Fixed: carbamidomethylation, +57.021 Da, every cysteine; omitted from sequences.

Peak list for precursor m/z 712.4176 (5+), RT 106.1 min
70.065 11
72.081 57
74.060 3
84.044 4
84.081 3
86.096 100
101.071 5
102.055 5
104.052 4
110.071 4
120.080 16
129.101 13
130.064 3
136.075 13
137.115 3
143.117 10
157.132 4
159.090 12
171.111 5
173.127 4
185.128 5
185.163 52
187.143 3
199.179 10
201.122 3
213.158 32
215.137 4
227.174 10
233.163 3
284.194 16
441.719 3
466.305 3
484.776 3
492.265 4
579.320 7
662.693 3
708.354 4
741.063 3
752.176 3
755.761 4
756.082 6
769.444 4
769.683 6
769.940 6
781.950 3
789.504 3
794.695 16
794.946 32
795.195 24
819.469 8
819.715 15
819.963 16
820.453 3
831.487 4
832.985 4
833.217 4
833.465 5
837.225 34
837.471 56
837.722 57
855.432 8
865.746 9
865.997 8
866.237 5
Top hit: VLAVTAIRENLISALEEAKKGLAAIKFEGAIYR
How sure: 90%
Modified residues: none
Molecular formula: C162H273N43O46
Calculated monoisotopic mass: 3557.0345 Da
Precursor error: +4.8 ppm
Explained intensity: 49%
Bonds covered: 8 of 32
Protein: Trifunctional purine biosynthetic protein adenosine-3 (GART, P22102)
Location: 386-418
Taxon: Homo sapiens
Residues whose order the peaks leave open: V1-L2, V4-I12, S13-A18, K19-I25, G29-R33
Identified fragments:
72.08 imm(V)
74.06 imm(T)
84.04 imm(E-H2O)
84.08 imm(K-NH3)
86.10 imm(L/I)
102.06 imm(E)
120.08 imm(F)
136.08 imm(Y)
143.12 int(AV-CO)
157.13 int(LA-CO)
171.11 int(AV)
173.13 int(VT-CO)
185.13 int(LA)
185.16 a2
199.18 int(LI-CO)
201.12 int(VT)
213.16 b2
227.17 int(LI)
284.19 b3
466.31 b5-H2O
492.27 y8²⁺
579.32 y5
708.35 y6
755.76 y21³⁺
832.99 y15²⁺
855.43 y7

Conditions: The specimen is from Homo sapiens. The sample: strain: U2OS; material: cells; method: SILAC labelling, Q Exactive. Enzymatic digestion was performed using trypsin. Precursors were fragmented using HCD.